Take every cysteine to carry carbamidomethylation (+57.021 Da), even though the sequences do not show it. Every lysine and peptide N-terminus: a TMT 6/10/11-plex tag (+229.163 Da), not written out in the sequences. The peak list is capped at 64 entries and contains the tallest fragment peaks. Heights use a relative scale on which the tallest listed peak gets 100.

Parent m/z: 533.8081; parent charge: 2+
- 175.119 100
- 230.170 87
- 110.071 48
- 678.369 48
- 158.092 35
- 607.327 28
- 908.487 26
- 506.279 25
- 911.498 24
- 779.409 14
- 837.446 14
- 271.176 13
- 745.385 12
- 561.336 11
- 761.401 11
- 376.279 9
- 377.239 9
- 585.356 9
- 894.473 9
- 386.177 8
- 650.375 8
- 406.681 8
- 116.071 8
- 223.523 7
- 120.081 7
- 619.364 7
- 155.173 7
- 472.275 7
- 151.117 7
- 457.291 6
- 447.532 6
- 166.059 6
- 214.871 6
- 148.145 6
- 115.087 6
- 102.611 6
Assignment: FETATLR [confident]
Modified residues: only the fixed ones
Molecular formula: C45[13C]4H80N11[15N]O14
Monoisotopic mass: 1065.6021 Da
Precursor mass error: -0.5 ppm
Share of listed intensity explained: 60%
Bonds covered: 6 of 6
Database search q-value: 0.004
Neutral mass: 1065.602 Da
Specificity: one end was not made by the enzyme
Stretches of unproven order: none
Labelled peaks:
- 175.119 100 = y1
- 230.170 87 = intact tag
- 110.071 48 = ?
- 678.369 48 = b4
- 158.092 35 = y1-NH3
- 607.327 28 = b3
- 908.487 26 = ?
- 506.279 25 = b2
- 911.498 24 = ?
- 779.409 14 = b5
- 837.446 14 = ?
- 271.176 13 = y2-NH3
- 745.385 12 = ?
- 561.336 11 = y5
- 761.401 11 = b5-H2O
- 376.279 9 = ?
- 377.239 9 = b1
- 585.356 9 = ?
- 894.473 9 = ?
- 386.177 8 = ?
- 650.375 8 = ?
- 406.681 8 = ?
- 116.071 8 = ?
- 223.523 7 = ?
- 120.081 7 = imm F
- 619.364 7 = ?
- 155.173 7 = ?
- 472.275 7 = ?
- 151.117 7 = ?
- 457.291 6 = ?
- 447.532 6 = ?
- 166.059 6 = ?
- 214.871 6 = ?
- 148.145 6 = ?
- 115.087 6 = ?
- 102.611 6 = ?

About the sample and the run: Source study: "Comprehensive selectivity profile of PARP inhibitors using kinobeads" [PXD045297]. The sample comes from Homo sapiens. Sample conditions: material: lysate mix of HEK293, K-562, HepG2 cells and placenta; method: kinobeads pull-down, TMT labelled. The digesting enzyme was trypsin.